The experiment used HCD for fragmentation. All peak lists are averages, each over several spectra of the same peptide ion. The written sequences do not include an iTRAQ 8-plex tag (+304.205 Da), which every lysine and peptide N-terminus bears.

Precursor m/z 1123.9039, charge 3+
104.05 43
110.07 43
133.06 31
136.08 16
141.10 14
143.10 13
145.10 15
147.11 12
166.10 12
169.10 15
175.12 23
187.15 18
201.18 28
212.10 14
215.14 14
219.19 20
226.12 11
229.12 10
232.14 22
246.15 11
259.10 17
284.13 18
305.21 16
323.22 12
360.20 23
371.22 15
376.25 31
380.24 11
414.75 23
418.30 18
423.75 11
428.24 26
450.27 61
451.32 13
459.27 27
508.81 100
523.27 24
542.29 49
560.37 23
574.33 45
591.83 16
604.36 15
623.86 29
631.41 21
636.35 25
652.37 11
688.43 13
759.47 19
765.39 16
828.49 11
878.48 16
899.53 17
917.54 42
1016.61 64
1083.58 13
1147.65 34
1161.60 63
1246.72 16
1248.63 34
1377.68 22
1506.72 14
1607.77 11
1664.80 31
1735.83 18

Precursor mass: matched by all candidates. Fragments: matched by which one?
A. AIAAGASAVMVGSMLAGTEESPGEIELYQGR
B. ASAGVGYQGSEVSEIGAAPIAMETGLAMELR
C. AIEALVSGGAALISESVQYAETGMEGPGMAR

Candidate A.

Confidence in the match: very strong
Annotation: imm. M (104.05); imm. Y (136.08); y1 (175.12); y2 (232.14); int. EE (259.10); int. PGE (284.13); intact tag (305.21); y3 (360.20); b1 (376.25); y4 (523.27); b3 (560.37); b4 (631.41); y5 (636.35); b5 (688.43); b6 (759.47); y6 (765.39); b7-18 (828.49); y7 (878.48); b8-18 (899.53); b8 (917.54); b9 (1016.61); b10 (1147.65); y10 (1161.60); b11 (1246.72); y11 (1248.63); y12 (1377.68); y13 (1506.72); y14 (1607.77); y15 (1664.80); y16 (1735.83)